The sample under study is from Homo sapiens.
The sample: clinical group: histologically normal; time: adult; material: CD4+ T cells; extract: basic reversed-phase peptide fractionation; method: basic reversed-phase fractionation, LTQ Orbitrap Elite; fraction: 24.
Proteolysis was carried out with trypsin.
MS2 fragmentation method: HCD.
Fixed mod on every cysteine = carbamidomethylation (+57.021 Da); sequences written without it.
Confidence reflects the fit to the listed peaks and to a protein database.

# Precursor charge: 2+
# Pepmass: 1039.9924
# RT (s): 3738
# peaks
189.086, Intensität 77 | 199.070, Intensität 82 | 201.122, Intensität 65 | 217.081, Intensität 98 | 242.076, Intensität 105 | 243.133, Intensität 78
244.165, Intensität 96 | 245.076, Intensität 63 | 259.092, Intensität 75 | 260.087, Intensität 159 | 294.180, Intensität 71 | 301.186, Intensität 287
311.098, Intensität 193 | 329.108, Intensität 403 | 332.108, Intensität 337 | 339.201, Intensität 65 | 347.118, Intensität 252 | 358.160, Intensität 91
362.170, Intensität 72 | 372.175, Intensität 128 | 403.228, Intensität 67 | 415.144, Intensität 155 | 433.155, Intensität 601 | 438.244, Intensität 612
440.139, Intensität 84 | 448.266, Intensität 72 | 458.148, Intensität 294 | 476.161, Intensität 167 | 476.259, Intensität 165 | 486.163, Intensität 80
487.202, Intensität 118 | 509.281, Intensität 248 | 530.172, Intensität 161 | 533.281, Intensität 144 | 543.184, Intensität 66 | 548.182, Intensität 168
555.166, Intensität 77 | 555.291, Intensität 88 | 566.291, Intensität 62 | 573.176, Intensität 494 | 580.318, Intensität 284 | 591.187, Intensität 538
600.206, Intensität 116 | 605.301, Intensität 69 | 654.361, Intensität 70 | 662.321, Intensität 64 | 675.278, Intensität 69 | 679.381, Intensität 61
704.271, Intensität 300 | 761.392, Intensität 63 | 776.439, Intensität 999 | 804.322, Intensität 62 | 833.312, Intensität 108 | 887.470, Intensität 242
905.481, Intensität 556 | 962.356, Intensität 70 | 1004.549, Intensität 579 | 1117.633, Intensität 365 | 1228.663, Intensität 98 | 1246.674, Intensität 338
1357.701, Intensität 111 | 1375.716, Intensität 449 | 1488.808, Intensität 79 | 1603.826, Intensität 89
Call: [Carbamyl]-DTSEDIEELVEPVAAHGPK (confident)
PTMs: carbamylation on the N-terminus | Theoretical neutral mass: 2077.9804 Da | Share of listed intensity explained: 84% | Species: Homo sapiens | Observed mass: 2077.970 Da
Peaks accounted for: 244.165 is y2, 301.186 is y3, 438.244 is y4, 509.281 is y5, 580.318 is y6, 679.381 is y7, 776.439 is y8, 905.481 is y9, 1004.549 is y10, 1117.633 is y11, 1246.674 is y12, 1375.716 is y13, 1488.808 is y14, 1603.826 is y15, 260.087 is b2, 347.118 is b3, 476.161 is b4, 591.187 is b5, 704.271 is b6, 833.312 is b7, 962.356 is b8, 887.470 is y9-H2O, 1228.663 is y12-H2O, 1357.701 is y13-H2O, 242.076 is b2-H2O, 329.108 is b3-H2O, 458.148 is b4-H2O, 573.176 is b5-H2O, 189.086 is int. TS, 199.070 is int. SE-H2O, 217.081 is int. SE, 243.133 is int. IE, 245.076 is int. ED, 259.092 is int. EE, 332.108 is int. SED, 339.201 is int. PVAA, 358.160 is int. EDI, 372.175 is int. IEE, 433.155 is int. TSED, 476.259 is int. PVAAH, 487.202 is int. EDIE, 533.281 is int. PVAAHG